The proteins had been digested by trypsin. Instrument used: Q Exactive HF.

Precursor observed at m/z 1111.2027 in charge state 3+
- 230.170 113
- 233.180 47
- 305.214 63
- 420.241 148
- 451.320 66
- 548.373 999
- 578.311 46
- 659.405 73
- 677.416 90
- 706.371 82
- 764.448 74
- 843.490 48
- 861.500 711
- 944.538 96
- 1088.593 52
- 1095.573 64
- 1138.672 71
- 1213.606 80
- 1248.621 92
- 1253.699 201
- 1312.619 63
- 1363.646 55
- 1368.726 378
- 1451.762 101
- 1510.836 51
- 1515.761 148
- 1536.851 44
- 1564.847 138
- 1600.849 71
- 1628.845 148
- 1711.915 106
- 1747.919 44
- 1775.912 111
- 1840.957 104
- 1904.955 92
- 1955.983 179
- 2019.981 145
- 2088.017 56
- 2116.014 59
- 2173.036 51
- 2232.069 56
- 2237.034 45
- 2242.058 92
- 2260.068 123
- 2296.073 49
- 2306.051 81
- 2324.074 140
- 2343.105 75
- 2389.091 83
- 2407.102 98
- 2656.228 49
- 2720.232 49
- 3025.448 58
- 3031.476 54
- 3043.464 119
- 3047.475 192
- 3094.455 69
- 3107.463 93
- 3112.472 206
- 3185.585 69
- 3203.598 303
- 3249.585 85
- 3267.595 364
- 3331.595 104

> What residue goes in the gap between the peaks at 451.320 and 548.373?
The distance between the peaks is 97.053, which fits the residue mass of proline (P), 97.053.

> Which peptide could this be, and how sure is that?
  (+304.21)-DSAQK(+304.21)DDM(+15.99)IFEDC(+57.02)GSM(+15.99)PSEPK(+304.21), firm, 99%

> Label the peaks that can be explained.
305.21 -> intact tag | 420.24 -> b1 | 451.32 -> y1 | 548.37 -> y2 | 578.31 -> b3 | 659.41 -> y3-H2O | 677.42 -> y3 | 706.37 -> b4 | 764.45 -> y4 | 843.49 -> y5-H2O | 861.50 -> y5 | 944.54 -> y6-CH4SO | 1088.59 -> y8-CH4SO | 1095.57 -> y7 | 1138.67 -> b5 | 1248.62 -> y9-CH4SO | 1253.70 -> b6 | 1312.62 -> y9 | 1363.65 -> y10-CH4SO | 1368.73 -> b7 | 1451.76 -> b8-CH4SO | 1515.76 -> b8 | 1564.85 -> b9-CH4SO | 1600.85 -> a9 | 1628.85 -> b9 | 1711.92 -> b10-CH4SO | 1747.92 -> a10 | 1775.91 -> b10 | 1840.96 -> b11-CH4SO | 1904.96 -> b11 | 1955.98 -> b12-CH4SO | 2019.98 -> b12 | 2116.01 -> b13-CH4SO | 2173.04 -> b14-CH4SO | 2237.03 -> b14 | 2260.07 -> b15-CH4SO | 2296.07 -> a15 | 2306.05 -> b15-H2O | 2324.07 -> b15 | 2407.10 -> b16-CH4SO | 2720.23 -> b19-CH4SO | 3331.60 -> p

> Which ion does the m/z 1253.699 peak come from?
m/z 1253.699 is due to b6, that is, the first 6 residues (DSAQKD), charge 1+.

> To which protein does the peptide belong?
Sodium/potassium-transporting ATPase subunit beta-1 (Atp1b1, P07340), residues 114 to 134.

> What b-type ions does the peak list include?
b1, b3, b4, b5, b6, b7, b8, b9, b10, b11, b12, b14 and b15.

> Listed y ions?
y1, y2, y3, y4, y5, y7 and y9.